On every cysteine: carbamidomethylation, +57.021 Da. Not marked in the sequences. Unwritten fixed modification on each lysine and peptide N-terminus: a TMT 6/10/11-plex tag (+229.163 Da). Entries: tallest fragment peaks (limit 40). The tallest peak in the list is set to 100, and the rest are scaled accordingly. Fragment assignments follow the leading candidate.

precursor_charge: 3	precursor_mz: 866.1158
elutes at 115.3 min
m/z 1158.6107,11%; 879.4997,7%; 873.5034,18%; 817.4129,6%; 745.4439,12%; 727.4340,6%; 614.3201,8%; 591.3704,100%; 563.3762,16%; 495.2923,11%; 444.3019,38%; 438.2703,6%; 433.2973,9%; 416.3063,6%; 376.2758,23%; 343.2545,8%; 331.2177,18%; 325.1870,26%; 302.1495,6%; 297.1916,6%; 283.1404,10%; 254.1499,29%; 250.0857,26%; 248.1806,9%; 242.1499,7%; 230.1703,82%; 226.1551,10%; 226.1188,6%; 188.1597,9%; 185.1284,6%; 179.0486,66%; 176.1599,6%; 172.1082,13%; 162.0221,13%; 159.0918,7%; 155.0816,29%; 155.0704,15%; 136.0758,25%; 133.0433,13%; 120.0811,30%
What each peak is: 120.0811 imm F; 133.0433 imm C(cam); 136.0758 imm Y; 155.0816 PG internal; 179.0486 y1; 185.1284 AL internal; 230.1703 tag ion; 242.1499 ALG internal; 250.0857 y2; 254.1499 PGV internal; 283.1404 PGQ internal; 302.1495 FPG internal; 325.1870 PGVA internal; 331.2177 b1; 416.3063 a2; 438.2703 PGVAL internal; 444.3019 b2; 495.2923 PGVALG internal; 563.3762 a3; 591.3704 b3; 727.4340 b5-18; 745.4439 b5; 873.5034 b6; 1158.6107 b9
Proposed peptide: TLFPGQGNNSYVFPGVALGVVAC
Match probability: 90%
Modified residues: only the fixed ones | Molecular formula: C116[13C]4H183N28[15N]O33S | Error: -4.0 ppm | Bonds covered: 8 of 22 | From protein: NADP-dependent malic enzyme (Me1, P06801) | Protein positions: 446-468 | Taxon: Mus musculus | Order taken from the database: P4-G5, G7-N9, S10-V21

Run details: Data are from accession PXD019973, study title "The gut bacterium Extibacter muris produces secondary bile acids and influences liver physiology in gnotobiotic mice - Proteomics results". Organism(s): Mus musculus. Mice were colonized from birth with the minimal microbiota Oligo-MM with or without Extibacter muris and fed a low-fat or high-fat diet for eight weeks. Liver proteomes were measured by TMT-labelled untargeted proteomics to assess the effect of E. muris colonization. Experimental condition: material: liver. Cleaved with trypsin. The peptides were measured on Q Exactive HF.